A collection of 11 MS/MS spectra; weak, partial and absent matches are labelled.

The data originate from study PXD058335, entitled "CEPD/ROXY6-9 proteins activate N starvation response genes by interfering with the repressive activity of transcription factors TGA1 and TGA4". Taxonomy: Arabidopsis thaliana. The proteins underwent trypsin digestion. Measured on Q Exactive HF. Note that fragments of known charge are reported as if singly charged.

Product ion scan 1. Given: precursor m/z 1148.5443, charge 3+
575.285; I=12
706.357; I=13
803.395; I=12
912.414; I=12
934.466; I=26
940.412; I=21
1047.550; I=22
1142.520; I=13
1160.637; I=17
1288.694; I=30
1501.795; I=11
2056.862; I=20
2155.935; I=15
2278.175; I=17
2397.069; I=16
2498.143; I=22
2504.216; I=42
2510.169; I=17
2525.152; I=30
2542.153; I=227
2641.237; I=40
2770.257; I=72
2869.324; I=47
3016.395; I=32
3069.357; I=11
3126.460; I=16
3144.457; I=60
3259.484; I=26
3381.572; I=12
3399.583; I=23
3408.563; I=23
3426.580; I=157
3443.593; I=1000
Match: unidentified

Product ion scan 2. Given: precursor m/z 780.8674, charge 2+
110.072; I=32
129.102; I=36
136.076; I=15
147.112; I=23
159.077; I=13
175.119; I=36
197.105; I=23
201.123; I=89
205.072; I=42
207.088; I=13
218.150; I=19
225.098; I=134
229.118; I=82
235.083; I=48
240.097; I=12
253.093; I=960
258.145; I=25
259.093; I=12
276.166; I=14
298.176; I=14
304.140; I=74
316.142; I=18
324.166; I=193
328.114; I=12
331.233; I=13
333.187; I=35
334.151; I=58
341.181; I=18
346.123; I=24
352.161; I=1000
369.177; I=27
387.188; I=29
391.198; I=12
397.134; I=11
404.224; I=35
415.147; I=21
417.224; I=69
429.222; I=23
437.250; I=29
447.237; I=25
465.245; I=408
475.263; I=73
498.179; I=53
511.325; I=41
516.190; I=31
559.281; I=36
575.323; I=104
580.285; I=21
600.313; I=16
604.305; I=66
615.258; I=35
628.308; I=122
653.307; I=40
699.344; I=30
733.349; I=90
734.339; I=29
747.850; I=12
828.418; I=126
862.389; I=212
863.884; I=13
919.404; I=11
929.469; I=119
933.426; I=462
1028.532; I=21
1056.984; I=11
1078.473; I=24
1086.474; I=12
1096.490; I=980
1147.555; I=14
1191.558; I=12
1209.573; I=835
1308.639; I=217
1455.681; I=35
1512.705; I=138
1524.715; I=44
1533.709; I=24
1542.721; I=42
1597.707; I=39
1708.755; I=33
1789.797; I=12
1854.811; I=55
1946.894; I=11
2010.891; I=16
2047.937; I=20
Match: [Formyl]-SHVIYAEEEAAGTR
Assignment confidence: 70%
Alternative assignments: S[Formyl]HVIYAEEEAAGTR, probability 20%
The site of the modification is ambiguous.
Labelled peaks (best match): y1 at 175.12, y2 at 276.17, y3 at 333.19, y4 at 404.22, y5 at 475.26, y6 at 604.31, y7 at 733.35, y8 at 862.39, y9 at 933.43, y10 at 1096.49, y11 at 1209.57, y12 at 1308.64, b2 at 253.09, b3 at 352.16, b4 at 465.25, b5 at 628.31, b6 at 699.34, b9 at 1086.47, y10-H2O at 1078.47, y11-H2O at 1191.56, b2-H2O at 235.08, b3-H2O at 334.15, b4-H2O at 447.24, a2 at 225.10, a3 at 324.17, a4 at 437.25, a5 at 600.31, internal GT at 159.08, internal EE at 259.09, Imm-H at 110.07, Imm-Y at 136.08

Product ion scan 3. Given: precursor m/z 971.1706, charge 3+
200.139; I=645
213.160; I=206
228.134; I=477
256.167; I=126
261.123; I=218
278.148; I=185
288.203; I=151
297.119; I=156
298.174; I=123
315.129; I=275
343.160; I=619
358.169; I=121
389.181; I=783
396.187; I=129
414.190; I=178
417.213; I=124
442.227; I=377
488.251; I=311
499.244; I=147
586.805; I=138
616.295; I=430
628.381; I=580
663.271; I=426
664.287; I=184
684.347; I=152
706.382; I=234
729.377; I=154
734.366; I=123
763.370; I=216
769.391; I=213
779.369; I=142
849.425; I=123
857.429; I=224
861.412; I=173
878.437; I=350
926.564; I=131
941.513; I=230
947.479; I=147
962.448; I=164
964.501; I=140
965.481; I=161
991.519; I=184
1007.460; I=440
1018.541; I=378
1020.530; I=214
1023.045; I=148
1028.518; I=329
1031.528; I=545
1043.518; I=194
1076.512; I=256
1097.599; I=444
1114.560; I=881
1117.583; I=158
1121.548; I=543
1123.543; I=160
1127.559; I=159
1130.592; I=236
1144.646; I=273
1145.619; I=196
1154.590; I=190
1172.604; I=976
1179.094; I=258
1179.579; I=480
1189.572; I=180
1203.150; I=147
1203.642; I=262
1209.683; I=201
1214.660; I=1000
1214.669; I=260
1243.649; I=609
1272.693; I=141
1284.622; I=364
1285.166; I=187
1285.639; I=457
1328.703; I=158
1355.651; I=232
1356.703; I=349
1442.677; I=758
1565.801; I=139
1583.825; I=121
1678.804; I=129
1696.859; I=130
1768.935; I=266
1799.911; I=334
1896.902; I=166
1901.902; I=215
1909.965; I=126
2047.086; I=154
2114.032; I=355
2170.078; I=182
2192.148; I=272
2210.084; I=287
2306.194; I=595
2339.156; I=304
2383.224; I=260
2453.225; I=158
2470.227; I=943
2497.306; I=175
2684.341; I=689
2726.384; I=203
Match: LAASYVNFYIANGGIIAPQFGDPIRDK isolated at M+1
Assignment confidence: 45%
Alternative assignments: LAASYVN[Deamidated]FYIANGGIIAPQFGDPIRDK, probability 35%
The 1 Da shift has two readings: isotope or deamidation.
Labelled peaks (best match): y5 at 628.38, y8 at 947.48, y10 at 1172.60, y10^2+ at 586.81, y11 at 1243.65, y12 at 1356.70, y15 at 1583.83, y17 at 1768.94, y18^2+ at 941.51, y19^2+ at 1023.05, y20 at 2192.15, y21 at 2306.19, y22^2+ at 1203.15, y25 at 2726.38, b3 at 256.17, y10-H2O at 1154.59, b5-H2O at 488.25, b8-NH3 at 849.43, y22^2+ M+1 at 1203.64

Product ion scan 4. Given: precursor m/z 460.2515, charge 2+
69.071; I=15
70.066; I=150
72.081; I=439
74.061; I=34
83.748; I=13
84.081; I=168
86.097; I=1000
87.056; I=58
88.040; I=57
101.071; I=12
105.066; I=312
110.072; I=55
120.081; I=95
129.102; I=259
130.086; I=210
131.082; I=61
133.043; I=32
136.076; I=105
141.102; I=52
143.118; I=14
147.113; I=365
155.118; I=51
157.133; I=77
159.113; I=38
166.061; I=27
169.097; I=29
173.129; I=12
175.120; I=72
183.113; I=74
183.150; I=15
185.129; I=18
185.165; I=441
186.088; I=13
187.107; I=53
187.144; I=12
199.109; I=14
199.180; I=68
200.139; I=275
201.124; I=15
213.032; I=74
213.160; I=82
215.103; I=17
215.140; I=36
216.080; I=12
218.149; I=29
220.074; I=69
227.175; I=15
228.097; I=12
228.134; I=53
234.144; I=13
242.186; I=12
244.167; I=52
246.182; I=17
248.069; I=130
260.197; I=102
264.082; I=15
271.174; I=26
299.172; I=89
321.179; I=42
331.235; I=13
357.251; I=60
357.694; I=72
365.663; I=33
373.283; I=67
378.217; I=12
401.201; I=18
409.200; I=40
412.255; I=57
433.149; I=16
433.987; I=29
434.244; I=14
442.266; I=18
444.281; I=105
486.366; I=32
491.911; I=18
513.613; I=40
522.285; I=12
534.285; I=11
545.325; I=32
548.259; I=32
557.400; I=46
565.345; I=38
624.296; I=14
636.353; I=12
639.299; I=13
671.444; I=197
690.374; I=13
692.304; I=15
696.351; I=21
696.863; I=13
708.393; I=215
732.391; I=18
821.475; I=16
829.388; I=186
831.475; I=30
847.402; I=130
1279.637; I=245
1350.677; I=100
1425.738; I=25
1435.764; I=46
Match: SVDM[Oxidation]LIPK isolated at M+1
Assignment confidence: 50%
Labelled peaks: y1 at 147.11, y2 at 244.17, y3 at 357.25, y6 at 732.39, y7 at 831.48, b2 at 187.11, y1-H2O at 129.10, y1-NH3 at 130.09, y6-H2O^2+ at 357.69, b2-H2O at 169.10, b7-CH4SO at 708.39, a2 at 159.11, Imm-P at 70.07, Imm-V at 72.08, Imm-K-NH3 at 84.08, Imm-L/I at 86.10, Imm-D at 88.04

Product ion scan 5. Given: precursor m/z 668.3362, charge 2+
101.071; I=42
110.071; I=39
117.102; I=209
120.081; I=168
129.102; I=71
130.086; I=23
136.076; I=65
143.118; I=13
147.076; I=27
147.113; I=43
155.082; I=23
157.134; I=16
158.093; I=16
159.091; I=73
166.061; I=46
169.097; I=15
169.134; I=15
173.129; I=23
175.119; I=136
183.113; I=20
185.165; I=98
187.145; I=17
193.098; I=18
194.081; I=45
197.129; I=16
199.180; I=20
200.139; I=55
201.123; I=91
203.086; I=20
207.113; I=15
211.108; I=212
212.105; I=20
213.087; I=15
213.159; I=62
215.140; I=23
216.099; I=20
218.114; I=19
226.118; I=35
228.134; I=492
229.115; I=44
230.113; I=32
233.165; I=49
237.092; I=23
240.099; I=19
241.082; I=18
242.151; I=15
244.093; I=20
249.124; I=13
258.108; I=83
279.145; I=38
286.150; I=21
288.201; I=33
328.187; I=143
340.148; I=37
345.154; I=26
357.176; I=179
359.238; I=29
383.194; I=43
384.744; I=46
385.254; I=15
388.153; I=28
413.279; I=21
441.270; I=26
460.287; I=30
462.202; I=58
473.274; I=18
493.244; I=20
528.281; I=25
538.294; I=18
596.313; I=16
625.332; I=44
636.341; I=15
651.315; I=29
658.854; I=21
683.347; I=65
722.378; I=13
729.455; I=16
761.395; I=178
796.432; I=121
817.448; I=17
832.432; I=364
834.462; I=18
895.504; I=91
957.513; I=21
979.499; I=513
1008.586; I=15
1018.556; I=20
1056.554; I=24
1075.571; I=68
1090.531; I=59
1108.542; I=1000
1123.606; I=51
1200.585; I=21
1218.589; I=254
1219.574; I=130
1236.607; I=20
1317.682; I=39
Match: VQEFAN[Ammonia-loss]GFTAIR
Assignment confidence: 70%
Labelled peaks: y1 at 175.12, y2 at 288.20, y3 at 359.24, y4 at 460.29, y7 at 761.40, y8 at 832.43, y9 at 979.50, y10 at 1108.54, y11 at 1236.61, b2 at 228.13, b3 at 357.18, y1-NH3 at 158.09, y10-H2O at 1090.53, y11-H2O at 1218.59, y11-NH3 at 1219.57, b2-NH3 at 211.11, b3-NH3 at 340.15, a2 at 200.14, internal QE-CO at 230.11, internal QE-H2O at 240.10, internal FT at 249.12, internal QE at 258.11, Imm-Q at 101.07, Imm-F at 120.08

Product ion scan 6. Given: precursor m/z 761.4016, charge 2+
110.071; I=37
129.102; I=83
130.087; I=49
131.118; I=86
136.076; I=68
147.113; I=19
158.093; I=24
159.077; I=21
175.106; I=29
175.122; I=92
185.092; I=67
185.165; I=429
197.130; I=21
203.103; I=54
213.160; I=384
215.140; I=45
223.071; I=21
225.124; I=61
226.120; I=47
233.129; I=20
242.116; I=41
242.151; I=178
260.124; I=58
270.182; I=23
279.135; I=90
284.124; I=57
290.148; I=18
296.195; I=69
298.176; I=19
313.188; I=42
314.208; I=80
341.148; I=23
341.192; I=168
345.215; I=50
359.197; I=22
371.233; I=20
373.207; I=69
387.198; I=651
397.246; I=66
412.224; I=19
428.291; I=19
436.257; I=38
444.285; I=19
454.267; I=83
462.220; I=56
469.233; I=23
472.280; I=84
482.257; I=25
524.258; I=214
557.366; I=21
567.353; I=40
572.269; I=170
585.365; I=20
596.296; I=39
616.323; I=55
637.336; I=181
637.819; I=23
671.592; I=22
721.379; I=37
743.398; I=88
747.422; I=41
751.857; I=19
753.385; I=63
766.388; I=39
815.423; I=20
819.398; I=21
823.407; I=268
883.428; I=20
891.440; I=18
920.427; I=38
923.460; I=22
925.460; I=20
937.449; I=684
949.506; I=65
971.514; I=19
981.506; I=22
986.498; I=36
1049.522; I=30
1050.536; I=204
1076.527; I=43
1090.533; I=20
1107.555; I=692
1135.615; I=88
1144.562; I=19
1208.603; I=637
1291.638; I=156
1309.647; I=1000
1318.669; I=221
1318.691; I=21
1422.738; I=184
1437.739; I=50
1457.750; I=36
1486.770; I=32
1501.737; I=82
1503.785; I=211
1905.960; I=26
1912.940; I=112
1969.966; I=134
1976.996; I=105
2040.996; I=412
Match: VLTTGINGELHPS[Formyl]R
Assignment confidence: 90%
Labelled peaks: y1 at 175.12, y2 at 290.15, y3 at 387.20, y4 at 524.26, y5 at 637.34, y6 at 766.39, y7 at 823.41, y8 at 937.45, y8^2+ at 469.23, y9 at 1050.54, y10 at 1107.56, y11 at 1208.60, y12 at 1309.65, y13 at 1422.74, b2 at 213.16, b3 at 314.21, b5 at 472.28, b6 at 585.37, b11 at 1135.62, y1-NH3 at 158.09, y8-NH3 at 920.43, y10-NH3 at 1090.53, y11-NH3^2+ at 596.30, y12-H2O at 1291.64, b3-H2O at 296.20, b4-H2O at 397.25, b5-H2O at 454.27, b6-H2O at 567.35, a2 at 185.17, a5 at 444.29, a6 at 557.37, internal TG at 159.08, internal TT-H2O at 185.09, internal LT-H2O at 197.13, internal TT at 203.10, internal LT at 215.14, internal TTG-H2O at 242.12, internal TTG at 260.12, internal LTTG at 373.21, Imm-H at 110.07

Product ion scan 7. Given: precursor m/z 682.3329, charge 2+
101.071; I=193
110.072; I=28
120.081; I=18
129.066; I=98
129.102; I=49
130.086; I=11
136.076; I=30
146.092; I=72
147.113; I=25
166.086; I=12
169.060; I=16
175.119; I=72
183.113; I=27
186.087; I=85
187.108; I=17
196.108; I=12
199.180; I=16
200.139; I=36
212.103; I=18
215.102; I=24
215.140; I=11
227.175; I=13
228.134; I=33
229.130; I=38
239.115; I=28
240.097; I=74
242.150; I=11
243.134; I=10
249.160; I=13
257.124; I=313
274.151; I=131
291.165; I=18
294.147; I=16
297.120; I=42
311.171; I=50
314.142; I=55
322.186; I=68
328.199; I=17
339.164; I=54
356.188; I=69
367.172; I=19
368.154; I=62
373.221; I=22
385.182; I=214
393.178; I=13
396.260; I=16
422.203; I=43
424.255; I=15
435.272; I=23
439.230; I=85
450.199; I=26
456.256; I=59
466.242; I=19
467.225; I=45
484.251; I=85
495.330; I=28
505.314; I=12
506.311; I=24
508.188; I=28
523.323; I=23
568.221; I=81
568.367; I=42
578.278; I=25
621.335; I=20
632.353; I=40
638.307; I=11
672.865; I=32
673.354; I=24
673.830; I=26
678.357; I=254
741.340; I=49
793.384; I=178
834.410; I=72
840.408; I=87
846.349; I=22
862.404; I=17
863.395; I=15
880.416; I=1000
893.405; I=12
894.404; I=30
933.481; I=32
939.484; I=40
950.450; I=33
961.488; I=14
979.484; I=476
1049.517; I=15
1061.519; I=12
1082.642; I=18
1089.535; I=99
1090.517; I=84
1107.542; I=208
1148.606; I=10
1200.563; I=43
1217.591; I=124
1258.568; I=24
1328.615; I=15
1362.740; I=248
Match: AGQQVSDGS[Formyl]ALFR
Assignment confidence: 90%
Labelled peaks: y1 at 175.12, y2 at 322.19, y3 at 435.27, y4 at 506.31, y5 at 621.34, y6 at 678.36, y7 at 793.38, y8 at 880.42, y9 at 979.48, y10 at 1107.54, b2 at 129.07, b3 at 257.12, b4 at 385.18, b5 at 484.25, y8-H2O at 862.40, y8-NH3 at 863.40, y10-H2O at 1089.54, y10-NH3 at 1090.52, y11-H2O at 1217.59, y12-NH3^2+ at 638.31, b3-H2O at 239.12, b3-NH3 at 240.10, b4-H2O at 367.17, b4-NH3 at 368.15, b5-H2O at 466.24, b5-NH3 at 467.23, a2 at 101.07, a3 at 229.13, a5 at 456.26, internal GQ at 186.09, internal VS at 187.11, internal QV-CO at 200.14, internal QV at 228.13, Imm-F at 120.08

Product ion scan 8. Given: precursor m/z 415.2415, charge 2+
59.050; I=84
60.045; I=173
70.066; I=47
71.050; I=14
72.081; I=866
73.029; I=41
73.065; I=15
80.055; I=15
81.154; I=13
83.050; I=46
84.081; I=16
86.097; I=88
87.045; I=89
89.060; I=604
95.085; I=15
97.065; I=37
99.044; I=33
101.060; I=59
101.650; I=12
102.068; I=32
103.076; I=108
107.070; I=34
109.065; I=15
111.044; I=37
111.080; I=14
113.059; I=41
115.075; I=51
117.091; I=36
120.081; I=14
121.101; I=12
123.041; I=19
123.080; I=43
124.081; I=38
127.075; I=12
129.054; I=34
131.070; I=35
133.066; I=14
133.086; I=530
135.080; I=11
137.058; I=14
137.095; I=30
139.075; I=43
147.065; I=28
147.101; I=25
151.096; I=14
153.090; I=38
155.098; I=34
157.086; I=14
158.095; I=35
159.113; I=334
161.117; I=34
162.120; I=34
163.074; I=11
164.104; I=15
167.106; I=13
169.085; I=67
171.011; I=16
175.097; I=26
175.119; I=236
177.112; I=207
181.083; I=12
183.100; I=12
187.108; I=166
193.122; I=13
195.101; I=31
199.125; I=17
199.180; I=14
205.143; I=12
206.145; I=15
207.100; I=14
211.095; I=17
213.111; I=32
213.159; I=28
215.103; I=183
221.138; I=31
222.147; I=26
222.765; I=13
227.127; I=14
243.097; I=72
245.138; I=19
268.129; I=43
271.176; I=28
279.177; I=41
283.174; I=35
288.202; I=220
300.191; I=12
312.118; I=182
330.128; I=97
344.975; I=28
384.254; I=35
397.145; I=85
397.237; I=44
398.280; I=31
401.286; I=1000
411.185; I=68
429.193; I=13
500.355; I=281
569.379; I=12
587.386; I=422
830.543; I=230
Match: EP[Oxidation]SVLLR
Assignment confidence: 75%
Labelled peaks: y1 at 175.12, y2 at 288.20, y3 at 401.29, y4 at 500.36, y5 at 587.39, b2 at 243.10, b3 at 330.13, b4 at 429.19, y1-NH3 at 158.10, y2-NH3 at 271.18, y5-H2O at 569.38, b3-H2O at 312.12, b4-H2O at 411.19, a2 at 215.10, internal SV-CO at 159.11, internal SV at 187.11, internal VL at 213.16, internal SVL at 300.19, Imm-S at 60.05, Imm-P at 70.07, Imm-V at 72.08, Imm-L/I at 86.10

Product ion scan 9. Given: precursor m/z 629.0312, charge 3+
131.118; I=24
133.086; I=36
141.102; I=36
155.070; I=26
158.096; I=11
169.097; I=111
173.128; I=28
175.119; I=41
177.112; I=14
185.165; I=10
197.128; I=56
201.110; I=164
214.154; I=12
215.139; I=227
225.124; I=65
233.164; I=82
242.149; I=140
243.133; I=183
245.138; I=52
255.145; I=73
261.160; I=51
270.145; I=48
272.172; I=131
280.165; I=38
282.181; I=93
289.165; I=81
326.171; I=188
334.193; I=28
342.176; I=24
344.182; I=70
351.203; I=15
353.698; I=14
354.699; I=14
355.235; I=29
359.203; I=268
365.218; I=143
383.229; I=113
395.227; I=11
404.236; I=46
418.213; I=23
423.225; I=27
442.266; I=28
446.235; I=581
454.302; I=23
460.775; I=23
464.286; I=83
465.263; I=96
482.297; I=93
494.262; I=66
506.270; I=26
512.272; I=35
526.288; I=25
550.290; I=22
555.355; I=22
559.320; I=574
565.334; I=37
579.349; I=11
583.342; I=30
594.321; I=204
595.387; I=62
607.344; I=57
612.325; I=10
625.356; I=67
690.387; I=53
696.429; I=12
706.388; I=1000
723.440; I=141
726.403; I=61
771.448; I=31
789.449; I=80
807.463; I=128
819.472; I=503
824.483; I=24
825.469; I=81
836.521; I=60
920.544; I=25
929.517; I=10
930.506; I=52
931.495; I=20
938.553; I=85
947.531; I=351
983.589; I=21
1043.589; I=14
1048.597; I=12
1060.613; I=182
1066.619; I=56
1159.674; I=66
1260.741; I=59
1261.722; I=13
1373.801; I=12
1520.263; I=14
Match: ELTPAITVLQLFLSSPR
Assignment confidence: 99%
Labelled peaks: y1 at 175.12, y2 at 272.17, y3 at 359.20, y4 at 446.24, y5 at 559.32, y5^2+ at 280.17, y6 at 706.39, y6^2+ at 353.70, y7 at 819.47, y8 at 947.53, y9 at 1060.61, y10 at 1159.67, y11 at 1260.74, y14^2+ at 771.45, b2 at 243.13, b3 at 344.18, b5 at 512.27, b6 at 625.36, b7 at 726.40, b8 at 825.47, b9 at 938.55, b10 at 1066.62, y2-NH3 at 255.15, y3-NH3 at 342.18, y8-H2O at 929.52, y8-NH3 at 930.51, y8-H2O^2+ at 465.26, y9-NH3 at 1043.59, b2-H2O at 225.12, b3-H2O at 326.17, b4-H2O at 423.23, b5-H2O at 494.26, b6-H2O at 607.34, b8-H2O at 807.46, b9-H2O at 920.54, b10-H2O at 1048.60, a2 at 215.14, internal PA-CO at 141.10, internal PA at 169.10, internal LQ-CO at 214.15, internal LF-CO at 233.16, internal LQ at 242.15, internal LF at 261.16, internal TPA at 270.15, internal PAI at 282.18, internal LQL at 355.24, internal LTPA at 383.23, internal TVLQ at 442.27, internal VLQL at 454.30, internal PAITV at 482.30

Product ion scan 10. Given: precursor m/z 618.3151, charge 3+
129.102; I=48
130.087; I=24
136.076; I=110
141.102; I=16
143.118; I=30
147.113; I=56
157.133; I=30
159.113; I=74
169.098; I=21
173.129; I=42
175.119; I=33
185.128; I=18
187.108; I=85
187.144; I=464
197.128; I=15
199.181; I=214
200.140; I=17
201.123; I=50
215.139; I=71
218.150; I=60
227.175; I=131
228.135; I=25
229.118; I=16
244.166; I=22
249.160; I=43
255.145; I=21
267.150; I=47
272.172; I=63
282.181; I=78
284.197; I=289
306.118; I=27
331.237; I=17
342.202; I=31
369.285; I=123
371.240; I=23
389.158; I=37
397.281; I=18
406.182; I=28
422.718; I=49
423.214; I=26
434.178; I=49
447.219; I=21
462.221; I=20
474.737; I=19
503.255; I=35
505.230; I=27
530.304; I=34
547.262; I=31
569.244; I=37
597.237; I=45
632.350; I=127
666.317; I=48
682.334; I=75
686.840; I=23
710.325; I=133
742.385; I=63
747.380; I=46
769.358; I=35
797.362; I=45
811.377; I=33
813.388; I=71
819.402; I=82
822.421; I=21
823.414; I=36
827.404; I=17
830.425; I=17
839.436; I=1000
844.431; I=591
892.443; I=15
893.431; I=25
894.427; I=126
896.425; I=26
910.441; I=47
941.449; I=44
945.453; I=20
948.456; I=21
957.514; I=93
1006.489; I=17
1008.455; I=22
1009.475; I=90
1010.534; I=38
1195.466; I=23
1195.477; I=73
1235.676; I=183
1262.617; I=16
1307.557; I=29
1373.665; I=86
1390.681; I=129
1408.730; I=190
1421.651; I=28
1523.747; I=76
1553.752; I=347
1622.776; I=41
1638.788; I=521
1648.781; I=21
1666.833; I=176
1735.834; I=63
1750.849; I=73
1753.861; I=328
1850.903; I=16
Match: VSLYQD[Dehydrated]AHIPDNFVPR
Assignment confidence: 85%
Labelled peaks: y1 at 175.12, y2 at 272.17, y3 at 371.24, y5 at 632.35, y6 at 747.38, y7 at 844.43, y7^2+ at 422.72, y8 at 957.51, y11 at 1262.62, y12 at 1390.68, y13 at 1553.75, y14 at 1666.83, y15 at 1753.86, b2 at 187.11, b8 at 896.43, y2-NH3 at 255.15, y7-NH3 at 827.40, y12-NH3 at 1373.67, y12-H2O^2+ at 686.84, b2-H2O at 169.10, b3-H2O at 282.18, a2 at 159.11, internal D[Dehydrated]AH at 306.12, internal QD[Dehydrated]AH at 434.18, Imm-Y at 136.08

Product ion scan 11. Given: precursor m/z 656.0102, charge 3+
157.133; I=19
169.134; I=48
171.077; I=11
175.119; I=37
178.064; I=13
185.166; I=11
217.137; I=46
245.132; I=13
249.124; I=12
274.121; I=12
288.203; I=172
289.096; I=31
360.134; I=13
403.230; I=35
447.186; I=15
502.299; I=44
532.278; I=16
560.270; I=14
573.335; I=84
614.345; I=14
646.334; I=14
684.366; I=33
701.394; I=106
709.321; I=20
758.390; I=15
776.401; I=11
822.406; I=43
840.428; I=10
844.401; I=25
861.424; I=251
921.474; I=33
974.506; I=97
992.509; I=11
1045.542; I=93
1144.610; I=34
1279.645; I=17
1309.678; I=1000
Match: LMS[Formyl]TTFLVAIC[Carbamidomethyl]QAVDLR
Assignment confidence: 35%
Alternative assignments: LMST[Formyl]TFLVAIC[Carbamidomethyl]QAVDLR, probability 20%; LMSTT[Formyl]FLVAIC[Carbamidomethyl]QAVDLR, probability 20%; [Formyl]-LMSTTFLVAIC[Carbamidomethyl]QAVDLR, probability 10%
The site of the modification is ambiguous.
Labelled peaks (best match): y1 at 175.12, y2 at 288.20, y3 at 403.23, y4 at 502.30, y5 at 573.34, y6 at 701.39, y7 at 861.42, y8 at 974.51, y9 at 1045.54, y10 at 1144.61, b2 at 245.13, b6 at 709.32, b7 at 822.41, b8 at 921.47, b9 at 992.51, y6-NH3 at 684.37, y7-NH3 at 844.40, a2 at 217.14, internal TF at 249.12, internal IC[Carbamidomethyl] at 274.12, internal C[Carbamidomethyl]Q at 289.10, internal C[Carbamidomethyl]QA at 360.13